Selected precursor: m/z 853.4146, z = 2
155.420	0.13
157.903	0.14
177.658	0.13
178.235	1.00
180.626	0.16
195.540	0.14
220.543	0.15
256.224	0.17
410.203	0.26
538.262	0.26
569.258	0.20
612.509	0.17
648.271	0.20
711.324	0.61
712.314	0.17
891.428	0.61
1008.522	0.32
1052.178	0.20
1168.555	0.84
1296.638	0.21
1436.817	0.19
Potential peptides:
  (-17.03)-QGIQQC(+57.02)ALINQYMR	probable
Modified residues: cyclisation to pyroglutamate on the N-terminus and carbamidomethylation on C6 | Precursor mass error: +4.1 ppm | Explained intensity: 37% | Backbone bonds with an ion: 4 of 13 | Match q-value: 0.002
Annotated peaks:
  1168.555 y9
  711.324 y5
  1008.522 y8
  538.262 b5
  410.203 b4

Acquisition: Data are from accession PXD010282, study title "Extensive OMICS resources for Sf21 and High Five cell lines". Species in the dataset: Spodoptera frugiperda and Trichoplusia ni. Conditions of this sample: strain: High Five; material: cells; extract: tryptic peptides, high pH reversed-phase prefractionated; method: MaxQuant Andromeda peak list, HCD FTMS. Digestion: trypsin. The software merged each recognised isotope cluster into one peak at charge 1.